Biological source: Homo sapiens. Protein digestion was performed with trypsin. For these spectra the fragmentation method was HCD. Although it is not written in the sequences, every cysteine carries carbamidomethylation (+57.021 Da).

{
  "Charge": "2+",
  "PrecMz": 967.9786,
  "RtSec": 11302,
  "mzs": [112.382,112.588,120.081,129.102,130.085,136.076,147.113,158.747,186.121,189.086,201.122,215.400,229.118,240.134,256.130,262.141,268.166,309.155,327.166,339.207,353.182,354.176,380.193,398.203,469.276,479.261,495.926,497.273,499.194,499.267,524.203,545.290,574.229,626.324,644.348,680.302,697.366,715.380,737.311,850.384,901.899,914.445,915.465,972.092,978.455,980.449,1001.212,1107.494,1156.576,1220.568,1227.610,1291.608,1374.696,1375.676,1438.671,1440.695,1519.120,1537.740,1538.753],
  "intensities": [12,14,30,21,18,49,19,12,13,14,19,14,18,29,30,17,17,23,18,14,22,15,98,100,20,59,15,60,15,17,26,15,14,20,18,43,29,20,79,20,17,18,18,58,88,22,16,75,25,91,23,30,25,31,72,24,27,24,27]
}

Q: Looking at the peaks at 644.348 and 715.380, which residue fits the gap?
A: The step is 71.032; alanine (A) has residue mass 71.037 and matches it.

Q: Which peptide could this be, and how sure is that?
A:
- TGPAAVFALEGALGGVM(+15.99)DDK | 99%

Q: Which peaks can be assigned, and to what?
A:
ion	m/z
imm F	120.081
y1-H2O+	129.102
y1-NH3+	130.085
y1+	147.113
int PAA	240.134
b3+	256.130
y2+	262.141
b4-H2O+	309.155
b4+	327.166
b5-H2O+	380.193
b5+	398.203
a6+	469.276
b6-H2O+	479.261
b6+	497.273
y4+	524.203
b7-H2O+	626.324
b7+	644.348
y6+	680.302
b8-H2O+	697.366
b8+	715.380
y7+	737.311
y8+	850.384
y10+	978.455
y11+	1107.494
y12-CH4SO+	1156.576
y12+	1220.568
y13+	1291.608
y14-CH4SO+	1374.696
y14+	1438.671
y15+	1537.740
y15+ 13C	1538.753

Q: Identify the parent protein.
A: Dysferlin (DYSF, O75923), residues 1104 to 1123.